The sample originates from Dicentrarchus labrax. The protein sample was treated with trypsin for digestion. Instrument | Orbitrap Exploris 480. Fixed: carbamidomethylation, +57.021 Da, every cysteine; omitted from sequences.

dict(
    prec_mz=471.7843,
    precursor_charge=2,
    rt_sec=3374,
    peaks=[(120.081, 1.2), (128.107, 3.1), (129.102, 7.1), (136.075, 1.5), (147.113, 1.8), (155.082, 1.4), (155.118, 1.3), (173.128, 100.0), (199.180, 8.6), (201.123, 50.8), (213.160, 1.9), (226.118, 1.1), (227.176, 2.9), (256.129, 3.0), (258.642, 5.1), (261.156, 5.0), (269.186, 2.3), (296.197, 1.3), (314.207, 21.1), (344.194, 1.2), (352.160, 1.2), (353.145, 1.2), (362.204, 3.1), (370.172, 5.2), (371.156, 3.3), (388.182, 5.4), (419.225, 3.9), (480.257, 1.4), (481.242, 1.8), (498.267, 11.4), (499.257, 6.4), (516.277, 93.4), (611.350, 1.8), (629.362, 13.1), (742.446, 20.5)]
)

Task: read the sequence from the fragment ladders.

The precursor m/z of 471.7843 at charge 2+ translates to a neutral mass of 941.554 Da.

y ladder as read from the C-terminus, with water plus a proton (19.018) as the base:
y1 147.113: +128.095 = K
y2 261.156: +114.043 = N
y3 362.204: +101.048 = T
y4 419.225: +57.021 = G
y5 516.277: +97.052 = P
y6 629.362: +113.085 = L/I
y7 742.446: +113.084 = L/I
Last y ion to whole peptide (MH+): 200.12 = a gap that could be L/I + S, or T + V

Starting from a proton (1.007), the b series reads from the N-terminus:
b2 201.123: +200.116 = a gap that could be L/I + S, or T + V
b3 314.207: +113.084 = L/I

These steps get as far as <gap 200.116>LLPGTNK, leaving the gaps open. L = Leu or Ile.

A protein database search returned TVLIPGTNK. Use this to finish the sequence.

Gap 200.116 -> TV (200.116)
The peptide's calculated mass is 941.555 Da.

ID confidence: very strong
Assigned peaks: 129.10 y1-H2O, 147.11 y1, 155.08 internal PG, 173.13 a2, 199.18 internal LI-CO, 201.12 b2, 213.16 internal VL, 227.18 internal LI, 256.13 internal PGT, 258.64 y5 2+, 261.16 y2, 296.20 b3-H2O, 314.21 b3, 344.19 y3-H2O, 362.20 y3, 370.17 internal PGTN, 419.23 y4, 498.27 y5-H2O, 516.28 y5, 611.35 y6-H2O, 629.36 y6, 742.45 y7